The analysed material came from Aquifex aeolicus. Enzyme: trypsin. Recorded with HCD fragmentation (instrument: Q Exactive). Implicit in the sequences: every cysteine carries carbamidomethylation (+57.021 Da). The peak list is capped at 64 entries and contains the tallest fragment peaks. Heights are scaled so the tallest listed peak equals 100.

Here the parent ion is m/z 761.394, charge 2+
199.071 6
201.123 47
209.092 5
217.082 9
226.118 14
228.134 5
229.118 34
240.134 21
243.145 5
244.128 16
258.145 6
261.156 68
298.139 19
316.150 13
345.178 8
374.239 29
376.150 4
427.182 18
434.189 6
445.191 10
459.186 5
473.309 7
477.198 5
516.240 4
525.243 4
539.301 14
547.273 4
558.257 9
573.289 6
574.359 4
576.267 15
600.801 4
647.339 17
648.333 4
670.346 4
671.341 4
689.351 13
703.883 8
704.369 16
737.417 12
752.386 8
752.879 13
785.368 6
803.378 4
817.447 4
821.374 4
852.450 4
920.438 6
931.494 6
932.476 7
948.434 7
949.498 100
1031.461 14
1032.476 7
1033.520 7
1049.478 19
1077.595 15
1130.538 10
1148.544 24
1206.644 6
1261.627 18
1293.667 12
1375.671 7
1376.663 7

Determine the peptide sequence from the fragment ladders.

The precursor at m/z 761.394 with charge 2+ has a neutral mass of 1520.773 Da.

With water plus a proton (19.018) as the starting point, the y ladder from the C-terminus reads:
y2 261.156: +242.138 = a gap (could be E + L/I, or K + N, in either order)
y3 374.239: +113.083 = L/I
y4 473.309: +99.070 = V
y5 574.359: +101.050 = T
y6 737.417: +163.058 = Y
y7 852.450: +115.033 = D
y8 949.498: +97.048 = P
y9 1077.595: +128.097 = K
y10 1206.644: +129.049 = E
y11 1293.667: +87.023 = S
The gap from the last y ion to the whole peptide (MH+) is 228.11, which corresponds to a gap (could be D + L/I, or E + V, in either order)

b ions read from the N-terminal end; the starting point is a proton (1.007):
b2 229.118: +228.111 = a gap (could be D + L/I, or E + V, or M + P, in either order)
b3 316.150: +87.032 = S
b4 445.191: +129.041 = E
b5 573.289: +128.098 = K
b6 670.346: +97.057 = P
b7 785.368: +115.022 = D
b8 948.434: +163.066 = Y
b9 1049.478: +101.044 = T
b10 1148.544: +99.066 = V
b11 1261.627: +113.083 = L/I
b12 1375.671: +114.044 = N
Spacing between the final b ion and MH+ minus water: 128.10 = K

Result: (228.111 Da)SEKPDYTVLNK, incomplete where a mass is shown. L stands for leucine or isoleucine, which have the same mass.

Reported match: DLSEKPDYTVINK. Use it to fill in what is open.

DL weighs 228.111, for the gap of 228.111.
Peptide mass: 1520.772 Da (calculated).

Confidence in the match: 0.99
Labelled peaks: {"199.071": "int(SE-H2O)", "201.123": "a2", "217.082": "int(SE)", "228.134": "int(IN)", "229.118": "b2", "240.134": "int(EK-H2O)", "243.145": "y2-H2O", "244.128": "y2-NH3", "258.145": "int(EK)", "261.156": "y2", "298.139": "b3-H2O", "316.150": "b3", "345.178": "int(SEK)", "374.239": "y3", "376.150": "int(PDY)", "427.182": "b4-H2O", "445.191": "b4", "473.309": "y4", "477.198": "int(PDYT)", "516.240": "b9-H2O++", "525.243": "b9++", "539.301": "y9++", "573.289": "b5", "574.359": "y5", "576.267": "int(PDYTV)", "647.339": "y11++", "670.346": "b6", "689.351": "int(PDYTVI)", "703.883": "y12++", "737.417": "y6", "752.386": "precursor-H2O++", "752.879": "precursor-NH3++", "785.368": "b7", "852.450": "y7", "920.438": "a8", "931.494": "y8-H2O", "932.476": "y8-NH3", "948.434": "b8", "949.498": "y8", "1031.461": "b9-H2O", "1049.478": "b9", "1077.595": "y9", "1130.538": "b10-H2O", "1148.544": "b10", "1206.644": "y10", "1261.627": "b11", "1293.667": "y11", "1375.671": "b12", "1376.663": "b12 13C"}